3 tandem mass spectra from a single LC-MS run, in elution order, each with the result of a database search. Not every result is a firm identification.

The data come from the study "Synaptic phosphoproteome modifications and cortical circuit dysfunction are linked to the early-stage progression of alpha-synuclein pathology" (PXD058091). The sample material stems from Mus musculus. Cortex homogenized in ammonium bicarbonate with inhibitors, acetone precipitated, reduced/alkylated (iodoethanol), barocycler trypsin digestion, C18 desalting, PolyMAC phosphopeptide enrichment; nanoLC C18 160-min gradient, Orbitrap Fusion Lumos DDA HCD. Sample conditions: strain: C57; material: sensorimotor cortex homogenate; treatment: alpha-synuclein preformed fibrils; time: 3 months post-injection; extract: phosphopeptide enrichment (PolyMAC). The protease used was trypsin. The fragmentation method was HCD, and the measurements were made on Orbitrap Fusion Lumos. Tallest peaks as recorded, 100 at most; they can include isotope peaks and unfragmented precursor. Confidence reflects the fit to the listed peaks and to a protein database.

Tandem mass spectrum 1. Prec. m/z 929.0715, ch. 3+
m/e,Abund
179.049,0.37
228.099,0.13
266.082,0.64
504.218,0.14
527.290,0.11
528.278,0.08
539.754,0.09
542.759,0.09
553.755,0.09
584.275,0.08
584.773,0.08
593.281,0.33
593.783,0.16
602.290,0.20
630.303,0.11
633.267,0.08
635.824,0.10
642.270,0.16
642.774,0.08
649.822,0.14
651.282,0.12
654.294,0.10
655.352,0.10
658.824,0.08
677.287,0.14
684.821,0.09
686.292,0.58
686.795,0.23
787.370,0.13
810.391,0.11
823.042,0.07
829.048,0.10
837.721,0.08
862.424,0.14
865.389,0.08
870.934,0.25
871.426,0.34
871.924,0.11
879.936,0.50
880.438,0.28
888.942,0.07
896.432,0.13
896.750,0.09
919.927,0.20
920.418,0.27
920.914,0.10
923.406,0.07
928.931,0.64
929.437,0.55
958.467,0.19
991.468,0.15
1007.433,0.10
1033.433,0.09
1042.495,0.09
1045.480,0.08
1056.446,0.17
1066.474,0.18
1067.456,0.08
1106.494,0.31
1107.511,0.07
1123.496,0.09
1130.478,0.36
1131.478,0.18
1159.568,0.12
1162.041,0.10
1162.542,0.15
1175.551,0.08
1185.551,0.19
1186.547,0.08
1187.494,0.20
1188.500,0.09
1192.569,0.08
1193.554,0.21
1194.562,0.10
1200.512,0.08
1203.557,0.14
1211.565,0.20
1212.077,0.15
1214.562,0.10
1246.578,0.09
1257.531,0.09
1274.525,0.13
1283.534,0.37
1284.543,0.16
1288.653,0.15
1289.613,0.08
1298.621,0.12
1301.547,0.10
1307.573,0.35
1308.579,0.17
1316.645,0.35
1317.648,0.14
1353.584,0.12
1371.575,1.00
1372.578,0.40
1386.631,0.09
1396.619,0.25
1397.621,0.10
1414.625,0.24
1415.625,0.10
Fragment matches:
m/z 179.049: y1 +C(cam)
m/z 266.082: y2 +S
m/z 1033.433: y9
m/z 1130.478: y10 +P
m/z 1187.494: y11 +G
m/z 1274.525: y12 +S
m/z 1371.575: y13 +P
m/z 686.292: y13(2+)
m/z 865.389: y17(2+)
m/z 1056.446: b9
m/z 1200.512: b11 +SG
m/z 1301.547: b12 +T
m/z 651.282: b12(2+)
m/z 1414.625: b13 +L
m/z 1066.474: y10-64
m/z 1123.496: y11-64
m/z 1307.573: y13-64
m/z 1353.584: y13-18
m/z 654.294: y13-64(2+)
m/z 677.287: y13-18(2+)
m/z 527.290: b5-98
m/z 655.352: b6-98
m/z 958.467: b9-98
m/z 1045.480: b10-98
m/z 1203.557: b12-98
m/z 1283.534: b12-18
m/z 602.290: b12-98(2+)
m/z 642.270: b12-18(2+)
m/z 1316.645: b13-98
m/z 1396.619: b13-18
m/z 658.824: b13-98(2+)
m/z 1162.041: b23-98(2+)
m/z 1211.565: b24-98(2+)
m/z 1386.631: a13
m/z 923.406: p-17(3+)
m/z 642.774: b12-18(2+)+i
m/z 686.795: y13(2+)+i
m/z 1131.478: y10+i
m/z 1162.542: b23-98(2+)+i
m/z 1188.500: y11+i
m/z 1212.077: b24-98(2+)+i
m/z 1284.543: b12-18+i
m/z 1308.579: y13-64+i
m/z 1317.648: b13-98+i
m/z 1372.578: y13+i
m/z 1397.621: b13-18+i
m/z 1415.625: b13+i
ID: SRTLS(ph)QSSESGTLPSGPPGHTM(ox)EVSC(cam) (prob. 60%); SRTLSQS(ph)SESGTLPSGPPGHTM(ox)EVSC(cam) (prob. 25%); SRTLSQSS(ph)ESGTLPSGPPGHTM(ox)EVSC(cam) (prob. 10%)
Species: Mus musculus

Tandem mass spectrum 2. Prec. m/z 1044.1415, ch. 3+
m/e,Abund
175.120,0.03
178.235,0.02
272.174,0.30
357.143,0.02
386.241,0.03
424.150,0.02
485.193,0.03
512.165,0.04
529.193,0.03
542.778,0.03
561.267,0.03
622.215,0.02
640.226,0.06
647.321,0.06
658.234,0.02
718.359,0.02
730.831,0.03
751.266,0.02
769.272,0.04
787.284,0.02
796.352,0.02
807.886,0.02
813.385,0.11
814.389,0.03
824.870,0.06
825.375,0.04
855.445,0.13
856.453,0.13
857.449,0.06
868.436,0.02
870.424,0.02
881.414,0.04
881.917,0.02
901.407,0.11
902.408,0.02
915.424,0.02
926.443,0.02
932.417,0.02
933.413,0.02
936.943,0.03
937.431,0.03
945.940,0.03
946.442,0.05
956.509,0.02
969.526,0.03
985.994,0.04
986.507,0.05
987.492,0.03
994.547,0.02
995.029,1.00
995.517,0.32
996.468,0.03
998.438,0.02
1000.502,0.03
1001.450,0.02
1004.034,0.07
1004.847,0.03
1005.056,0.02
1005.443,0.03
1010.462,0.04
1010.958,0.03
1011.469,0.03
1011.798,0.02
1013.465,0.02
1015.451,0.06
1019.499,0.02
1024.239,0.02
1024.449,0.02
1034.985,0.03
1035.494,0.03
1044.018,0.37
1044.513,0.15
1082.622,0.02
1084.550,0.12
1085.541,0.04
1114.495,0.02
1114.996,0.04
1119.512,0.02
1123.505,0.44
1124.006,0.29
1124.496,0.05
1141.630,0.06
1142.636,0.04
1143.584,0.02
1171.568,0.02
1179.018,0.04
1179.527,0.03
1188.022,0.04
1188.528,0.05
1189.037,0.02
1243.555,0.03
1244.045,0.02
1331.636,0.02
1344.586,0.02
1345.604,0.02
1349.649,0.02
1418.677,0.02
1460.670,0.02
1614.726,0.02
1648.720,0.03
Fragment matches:
m/z 175.120: y1 +R
m/z 272.174: y2 +P
m/z 647.321: y5 +PYD
m/z 718.359: y6 +A
m/z 987.492: y9 +PAT
m/z 1084.550: y10 +P
m/z 542.778: y10(2+)
m/z 1171.568: y11 +S
m/z 1614.726: y16
m/z 807.886: y16(2+)
m/z 926.443: b9
m/z 1013.465: b10 +S
m/z 1349.649: b14
m/z 1010.462: y21-98(2+)
m/z 996.468: b10-17
m/z 1331.636: b14-18
m/z 1418.677: b15-98
m/z 1010.958: y21-98(2+)+i
m/z 1011.469: y21-98(2+)+2i
ID: AAKPC(cam)PTEASPPAAS(ph)PSGDSSPPATAPYDPR (prob. 75%); AAKPC(cam)PTEAS(ph)PPAASPSGDSSPPATAPYDPR (prob. 5%)
Species: Mus musculus

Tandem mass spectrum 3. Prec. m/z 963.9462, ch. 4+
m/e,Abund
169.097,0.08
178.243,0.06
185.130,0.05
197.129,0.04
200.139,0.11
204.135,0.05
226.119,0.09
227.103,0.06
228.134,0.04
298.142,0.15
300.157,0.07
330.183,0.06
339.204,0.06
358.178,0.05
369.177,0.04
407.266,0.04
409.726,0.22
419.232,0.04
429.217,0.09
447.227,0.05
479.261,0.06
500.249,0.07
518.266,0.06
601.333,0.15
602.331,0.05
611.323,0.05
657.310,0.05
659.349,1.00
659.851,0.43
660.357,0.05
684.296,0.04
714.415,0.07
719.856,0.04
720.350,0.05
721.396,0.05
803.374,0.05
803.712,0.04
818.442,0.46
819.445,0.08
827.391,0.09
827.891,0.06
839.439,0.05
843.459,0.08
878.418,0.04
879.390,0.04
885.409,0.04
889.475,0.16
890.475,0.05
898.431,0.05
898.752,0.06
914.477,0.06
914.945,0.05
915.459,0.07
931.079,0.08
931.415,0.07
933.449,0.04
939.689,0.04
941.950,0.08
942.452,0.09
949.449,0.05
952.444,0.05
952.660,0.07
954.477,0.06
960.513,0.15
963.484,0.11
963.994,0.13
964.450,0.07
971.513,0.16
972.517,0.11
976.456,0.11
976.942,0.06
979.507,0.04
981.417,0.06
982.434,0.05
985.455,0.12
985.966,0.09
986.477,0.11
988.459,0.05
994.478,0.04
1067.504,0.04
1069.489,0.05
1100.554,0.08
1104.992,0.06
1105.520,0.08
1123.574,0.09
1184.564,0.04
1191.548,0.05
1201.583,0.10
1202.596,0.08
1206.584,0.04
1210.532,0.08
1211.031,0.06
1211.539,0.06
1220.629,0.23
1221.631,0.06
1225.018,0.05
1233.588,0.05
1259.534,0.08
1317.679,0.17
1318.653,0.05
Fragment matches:
m/z 204.135: y2 +GK
m/z 479.261: y4 +FQ
m/z 721.396: y6 +EL
m/z 818.442: y7 +P
m/z 409.726: y7(2+)
m/z 889.475: y8 +A
m/z 960.513: y9 +A
m/z 1123.574: y10 +Y
m/z 1220.629: y11 +P
m/z 1317.679: y12 +P
m/z 659.349: y12(2+)
m/z 185.130: b2 +IA
m/z 300.157: b3 +D
m/z 447.227: b4 +F
m/z 981.417: b9
m/z 1225.018: b21(2+)
m/z 429.217: b4-18
m/z 720.350: b7-18
m/z 1067.504: b19-98(2+)
m/z 1259.534: b22-18(2+)
m/z 419.232: a4
m/z 169.097: internal AP
m/z 227.103: internal PE
m/z 298.142: internal APE
m/z 358.178: internal PPY
m/z 369.177: internal AAPE
m/z 500.249: internal PPYAA
m/z 518.266: internal ELFQ
m/z 659.851: y12(2+)+i
m/z 660.357: y12(2+)+2i
m/z 819.445: y7+i
m/z 890.475: y8+i
m/z 1221.631: y11+i
ID: IADFGFSNEFT(ph)FGNKLDTFC(cam)GSPPYAAPELFQGK (prob. 30%); IADFGFSNEFTFGNKLDT(ph)FC(cam)GSPPYAAPELFQGK (prob. 25%); IADFGFS(ph)NEFTFGNKLDTFC(cam)GSPPYAAPELFQGK (prob. 20%); IADFGFSNEFTFGNKLDTFC(cam)GS(ph)PPYAAPELFQGK (prob. 20%)
Species: Mus musculus